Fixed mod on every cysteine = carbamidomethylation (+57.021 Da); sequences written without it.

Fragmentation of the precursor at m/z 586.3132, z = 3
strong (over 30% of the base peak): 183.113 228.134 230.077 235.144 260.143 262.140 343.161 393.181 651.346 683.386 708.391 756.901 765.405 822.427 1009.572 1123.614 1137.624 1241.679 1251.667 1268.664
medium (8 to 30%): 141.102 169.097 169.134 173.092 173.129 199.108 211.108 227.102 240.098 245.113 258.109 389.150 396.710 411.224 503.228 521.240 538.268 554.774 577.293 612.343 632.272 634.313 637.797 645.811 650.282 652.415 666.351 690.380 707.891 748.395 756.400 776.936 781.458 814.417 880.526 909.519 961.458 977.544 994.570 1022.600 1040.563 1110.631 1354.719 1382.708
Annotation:
y2: 262.140
y3: 393.181
y4: 521.240
y5: 650.282
y8: 961.458
y11(2+): 651.346
y12(2+): 707.891
y13(2+): 765.405
y14(2+): 822.427
b2: 228.134
b3: 343.161
b9: 994.570
b13(2+): 748.395
y2-NH3: 245.113
y4-H2O: 503.228
y5-H2O: 632.272
y13-H2O(2+): 756.400
b2-NH3: 211.108
b9-NH3: 977.544
internal AP-CO: 141.102
internal AP: 169.097
internal PT: 199.108
internal ND: 230.077
internal EQ-H2O: 240.098
internal EQ: 258.109
internal MK: 260.143
internal EQM: 389.150
Hits:
* INDIIRAPTIEQMKD (99%)
Molecular formula: C75H129N21O25S; Theoretical neutral mass: 1755.9189 Da; Cleavages seen: 10 of 14; Precursor neutral mass: 1755.918 Da

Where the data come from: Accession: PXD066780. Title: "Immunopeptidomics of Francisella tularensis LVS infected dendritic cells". No protease was used to prepare these peptides. The mass spectrometer was Q Exactive.